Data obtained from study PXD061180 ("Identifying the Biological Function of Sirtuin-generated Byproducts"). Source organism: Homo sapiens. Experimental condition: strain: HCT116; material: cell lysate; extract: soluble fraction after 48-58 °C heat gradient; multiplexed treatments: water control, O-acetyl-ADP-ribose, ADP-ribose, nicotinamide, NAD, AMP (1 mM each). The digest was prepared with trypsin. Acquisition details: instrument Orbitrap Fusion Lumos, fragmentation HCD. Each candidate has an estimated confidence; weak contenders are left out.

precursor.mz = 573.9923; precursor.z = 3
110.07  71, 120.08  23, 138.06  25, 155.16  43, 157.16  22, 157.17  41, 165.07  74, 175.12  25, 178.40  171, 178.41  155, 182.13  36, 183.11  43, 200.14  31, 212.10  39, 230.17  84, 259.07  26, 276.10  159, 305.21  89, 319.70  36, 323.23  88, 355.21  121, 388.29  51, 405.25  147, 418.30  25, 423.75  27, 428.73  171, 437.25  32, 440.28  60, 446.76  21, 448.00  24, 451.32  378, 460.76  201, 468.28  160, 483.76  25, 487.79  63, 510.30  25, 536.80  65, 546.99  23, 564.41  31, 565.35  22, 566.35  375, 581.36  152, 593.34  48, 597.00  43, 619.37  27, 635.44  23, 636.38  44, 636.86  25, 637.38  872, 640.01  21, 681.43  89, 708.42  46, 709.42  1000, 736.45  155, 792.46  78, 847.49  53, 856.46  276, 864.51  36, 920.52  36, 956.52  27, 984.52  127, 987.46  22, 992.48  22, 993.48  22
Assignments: 451.32 -> y1; 566.35 -> y2; 637.38 -> y3; 736.45 -> y4; 864.51 -> y5; 468.28 -> b1; 581.36 -> b2; 709.42 -> b4; 856.46 -> b5; 984.52 -> b6; 619.37 -> y3-H2O; 847.49 -> y5-NH3; 423.75 -> y5-H2O^2; 792.46 -> b5-CH4SO; 920.52 -> b6-CH4SO; 440.28 -> a1; 681.43 -> a4; 956.52 -> a6; 276.10 -> internal M[+15.9949]Q; 305.21 -> tag ion
Best hit: [+304.2071]-YLGAM[+15.9949]QVADK[+304.2071], almost certain
Modified residues: a TMTpro tag on the N-terminus, oxidation on M5 and a TMTpro tag on K10 | Molecular formula: C64[13C]14H128N14[15N]4O22S | Monoisotopic mass: 1718.9522 Da | Mass error: +1.6 ppm | Explained intensity: 64% | Source protein: Beta-catenin-like protein 1 (CTNNBL1, Q8WYA6) | Residues: 448-457 | Species: Homo sapiens | Precursor neutral mass: 1718.955 Da | Residues whose order the peaks leave open: G3-A4